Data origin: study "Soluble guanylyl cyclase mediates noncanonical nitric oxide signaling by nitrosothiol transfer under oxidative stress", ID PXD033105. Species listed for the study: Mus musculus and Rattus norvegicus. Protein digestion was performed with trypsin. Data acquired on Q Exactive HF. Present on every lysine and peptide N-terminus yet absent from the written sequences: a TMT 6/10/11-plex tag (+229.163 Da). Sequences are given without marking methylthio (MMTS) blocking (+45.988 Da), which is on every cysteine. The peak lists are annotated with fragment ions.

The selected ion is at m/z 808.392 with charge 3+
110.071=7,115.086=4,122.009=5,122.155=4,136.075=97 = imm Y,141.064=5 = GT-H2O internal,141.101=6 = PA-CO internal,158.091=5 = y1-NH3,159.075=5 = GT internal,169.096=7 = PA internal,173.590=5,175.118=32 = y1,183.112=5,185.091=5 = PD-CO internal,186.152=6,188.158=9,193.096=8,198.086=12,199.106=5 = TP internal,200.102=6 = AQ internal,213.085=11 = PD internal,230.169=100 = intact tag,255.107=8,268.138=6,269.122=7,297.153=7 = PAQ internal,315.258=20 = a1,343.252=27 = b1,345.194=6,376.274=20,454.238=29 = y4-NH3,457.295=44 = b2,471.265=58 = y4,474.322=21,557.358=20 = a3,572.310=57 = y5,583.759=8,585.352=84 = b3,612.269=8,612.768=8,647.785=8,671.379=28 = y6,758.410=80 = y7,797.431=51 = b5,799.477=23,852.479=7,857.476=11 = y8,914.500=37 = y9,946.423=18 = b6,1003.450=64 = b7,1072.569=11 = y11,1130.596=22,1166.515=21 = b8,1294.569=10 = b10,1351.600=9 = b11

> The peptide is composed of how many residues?
Length: 22 residues.

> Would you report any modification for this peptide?
No, none to report.

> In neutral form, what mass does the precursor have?
The neutral mass is 2422.154 Da, from (m/z − 1.00728) × 3.

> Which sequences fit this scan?
- LNQPDCGYGAGGTGVSVTPAQR (90%)

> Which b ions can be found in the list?
b1, b2, b3, b5, b6, b7, b8, b10 and b11.

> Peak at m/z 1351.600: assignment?
m/z 1351.600, ion b11, the first 11 residues (LNQPDCGYGAG), charge 1+.

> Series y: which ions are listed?
y1, y4, y5, y6, y7, y8, y9 and y11.